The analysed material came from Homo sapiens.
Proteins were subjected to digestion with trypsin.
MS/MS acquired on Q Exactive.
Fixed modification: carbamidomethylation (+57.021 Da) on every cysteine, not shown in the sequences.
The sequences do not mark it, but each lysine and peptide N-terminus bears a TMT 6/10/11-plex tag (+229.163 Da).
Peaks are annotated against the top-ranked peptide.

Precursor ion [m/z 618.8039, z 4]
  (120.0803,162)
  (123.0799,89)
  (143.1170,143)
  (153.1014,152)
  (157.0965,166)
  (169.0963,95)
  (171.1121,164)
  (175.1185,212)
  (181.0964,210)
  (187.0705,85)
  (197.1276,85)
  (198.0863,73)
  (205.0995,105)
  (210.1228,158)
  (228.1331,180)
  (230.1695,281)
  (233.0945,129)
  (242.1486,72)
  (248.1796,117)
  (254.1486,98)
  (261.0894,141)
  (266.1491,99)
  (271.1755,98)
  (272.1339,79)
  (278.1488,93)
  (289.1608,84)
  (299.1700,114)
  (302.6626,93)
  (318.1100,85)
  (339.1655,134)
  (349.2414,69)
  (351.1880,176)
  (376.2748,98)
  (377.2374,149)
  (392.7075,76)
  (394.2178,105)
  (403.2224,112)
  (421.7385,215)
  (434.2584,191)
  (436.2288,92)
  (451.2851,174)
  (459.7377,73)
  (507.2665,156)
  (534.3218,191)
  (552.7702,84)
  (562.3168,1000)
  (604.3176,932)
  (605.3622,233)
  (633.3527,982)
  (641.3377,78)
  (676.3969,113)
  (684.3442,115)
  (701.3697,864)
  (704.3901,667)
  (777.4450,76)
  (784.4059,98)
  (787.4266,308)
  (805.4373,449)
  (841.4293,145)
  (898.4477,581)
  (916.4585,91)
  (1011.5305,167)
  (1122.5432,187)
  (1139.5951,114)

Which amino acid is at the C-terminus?
Arginine (R).

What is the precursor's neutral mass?
The calculation (m/z − 1.00728) × 4 returns 2471.186 Da.

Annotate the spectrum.
562.3168 (b3), 633.3527 (b4), 604.3176 (y5), 701.3697 (y6), 704.3901 (b5), 898.4477 (y9-H3PO4), 805.4373 (b6), 787.4266 (b6-H2O), 230.1695 (whole tag), 605.3622 (a4), 175.1185 (y1), 434.2584 (b2), 534.3218 (a3), 1122.5432 (b9), 228.1331 (internal GIG), 351.1880 (y6^2+), 1011.5305 (y10-H3PO4), 171.1121 (internal GI), 120.0803 (imm. F), 507.2665 (y4), 377.2374 (b1), 841.4293 (y8-H3PO4), 143.1170 (internal GI-CO), 261.0894 (internal ME), 233.0945 (internal TM), 684.3442 (y6-NH3), 299.1700 (internal GIGA), 1139.5951 (y12-H3PO4), 676.3969 (a5), 205.0995 (internal TM-CO), 266.1491 (internal PPA), 784.4059 (y7-H3PO4), 169.0963 (internal PA), 302.6626 (y5^2+), 436.2288 (y3), 187.0705 (internal EG), 318.1100 (internal MEG), 289.1608 (y2), 272.1339 (y2-NH3), 392.7075 (y7-H3PO4^2+), 777.4450 (a6), 242.1486 (internal IGA), 349.2414 (a1)

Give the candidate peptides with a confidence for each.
{"FGQAATMEGIGAIGGT[Phospho]PPAFNR": "secure"}

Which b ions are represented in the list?
b1, b2, b3, b4, b5, b6 and b9.

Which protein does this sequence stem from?
Non-POU domain-containing octamer-binding protein (NONO, Q15233), residues 435 to 456.

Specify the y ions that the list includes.
y1, y2, y3, y4, y5 and y6.